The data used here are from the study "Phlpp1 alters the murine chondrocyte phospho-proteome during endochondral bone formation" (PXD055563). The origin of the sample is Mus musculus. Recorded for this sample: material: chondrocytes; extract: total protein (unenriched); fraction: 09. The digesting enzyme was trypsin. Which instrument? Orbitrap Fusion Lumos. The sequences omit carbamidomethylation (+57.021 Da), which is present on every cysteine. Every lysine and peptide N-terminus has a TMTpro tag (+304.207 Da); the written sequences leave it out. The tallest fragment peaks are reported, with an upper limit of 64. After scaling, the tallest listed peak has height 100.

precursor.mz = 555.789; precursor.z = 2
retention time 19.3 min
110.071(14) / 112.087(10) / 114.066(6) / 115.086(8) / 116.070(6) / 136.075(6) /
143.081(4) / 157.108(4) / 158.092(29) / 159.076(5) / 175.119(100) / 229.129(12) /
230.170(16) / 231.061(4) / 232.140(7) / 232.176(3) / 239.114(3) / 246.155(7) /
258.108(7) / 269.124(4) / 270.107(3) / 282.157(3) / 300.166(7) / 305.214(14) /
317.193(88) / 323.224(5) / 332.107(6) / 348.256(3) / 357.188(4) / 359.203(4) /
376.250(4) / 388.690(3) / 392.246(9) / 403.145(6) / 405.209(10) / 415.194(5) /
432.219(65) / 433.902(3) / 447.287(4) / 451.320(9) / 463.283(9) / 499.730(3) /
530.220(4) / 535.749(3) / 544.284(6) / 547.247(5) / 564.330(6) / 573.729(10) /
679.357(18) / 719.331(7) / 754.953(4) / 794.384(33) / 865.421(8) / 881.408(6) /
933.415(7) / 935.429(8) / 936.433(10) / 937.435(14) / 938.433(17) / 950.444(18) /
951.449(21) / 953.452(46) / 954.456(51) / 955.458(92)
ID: SATDN[Deamidated]AAR
Reliability: 0.99
Molecular formula: C38[13C]7H76N12[15N]2O18; Calculated mass: 1109.5638 Da; Bonds covered: 7 of 7; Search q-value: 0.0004; Protein: NADH dehydrogenase [ubiquinone] iron-sulfur protein 8, mitochondrial (Ndufs8, Q8K3J1); Location: 52-59; Protein's organism: Mus musculus; Measured neutral mass: 1109.563 Da; Order not shown by the fragments: none
Annotation:
110.071(14) none / 112.087(10) R-NH3 immonium / 114.066(6) none / 115.086(8) int(AA-CO) / 116.070(6) none / 136.075(6) none /
143.081(4) int(AA) / 157.108(4) y1-H2O / 158.092(29) y1-NH3 / 159.076(5) none / 175.119(100) y1 / 229.129(12) y2-NH3 /
230.170(16) none / 231.061(4) int(DN[Deamidated]) / 232.140(7) none / 232.176(3) none / 239.114(3) none / 246.155(7) y2 /
258.108(7) int(N[Deamidated]AA) / 269.124(4) none / 270.107(3) none / 282.157(3) none / 300.166(7) y3-NH3 / 305.214(14) tag ion /
317.193(88) y3 / 323.224(5) none / 332.107(6) int(TDN[Deamidated]) / 348.256(3) none / 357.188(4) none / 359.203(4) none /
376.250(4) none / 388.690(3) none / 392.246(9) b1 / 403.145(6) int(ATDN[Deamidated]) / 405.209(10) none / 415.194(5) y4-NH3 /
432.219(65) y4 / 433.902(3) none / 447.287(4) none / 451.320(9) none / 463.283(9) b2 / 499.730(3) none /
530.220(4) y5-NH3 / 535.749(3) none / 544.284(6) none / 547.247(5) y5 / 564.330(6) b3 / 573.729(10) none /
679.357(18) b4 / 719.331(7) y7 / 754.953(4) none / 794.384(33) b5 / 865.421(8) b6 / 881.408(6) none /
933.415(7) none / 935.429(8) none / 936.433(10) none / 937.435(14) none / 938.433(17) none / 950.444(18) none /
951.449(21) none / 953.452(46) none / 954.456(51) none / 955.458(92) none